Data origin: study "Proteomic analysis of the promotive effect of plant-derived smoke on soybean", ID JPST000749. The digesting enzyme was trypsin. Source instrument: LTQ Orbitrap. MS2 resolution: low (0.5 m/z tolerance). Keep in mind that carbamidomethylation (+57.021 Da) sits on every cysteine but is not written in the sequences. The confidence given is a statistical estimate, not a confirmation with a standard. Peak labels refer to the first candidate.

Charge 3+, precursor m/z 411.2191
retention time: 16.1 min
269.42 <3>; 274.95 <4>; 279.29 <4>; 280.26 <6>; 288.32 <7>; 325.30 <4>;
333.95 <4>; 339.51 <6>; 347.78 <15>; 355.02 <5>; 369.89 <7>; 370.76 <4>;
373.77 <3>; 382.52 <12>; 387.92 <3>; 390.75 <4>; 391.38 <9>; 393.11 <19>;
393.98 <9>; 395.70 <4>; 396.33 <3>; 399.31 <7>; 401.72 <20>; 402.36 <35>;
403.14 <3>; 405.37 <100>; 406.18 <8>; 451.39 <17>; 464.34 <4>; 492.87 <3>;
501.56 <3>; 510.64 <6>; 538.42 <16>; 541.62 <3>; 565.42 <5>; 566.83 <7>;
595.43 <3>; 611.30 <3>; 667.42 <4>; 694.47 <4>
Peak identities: 288.32 y2, 451.39 y3, 538.42 y4, 667.42 y5, 565.42 b5, 694.47 b6, 347.78 b6^2, 391.38 b7^2, 382.52 b7-H2O^2, 405.37 precursor-H2O^3
Possible identities:
- VLHSQESYIR (prob. 0.99)
Mods: none; Formula: C54H86N16O17; Precursor mass error: -0.2 ppm; Intensity explained: 49%; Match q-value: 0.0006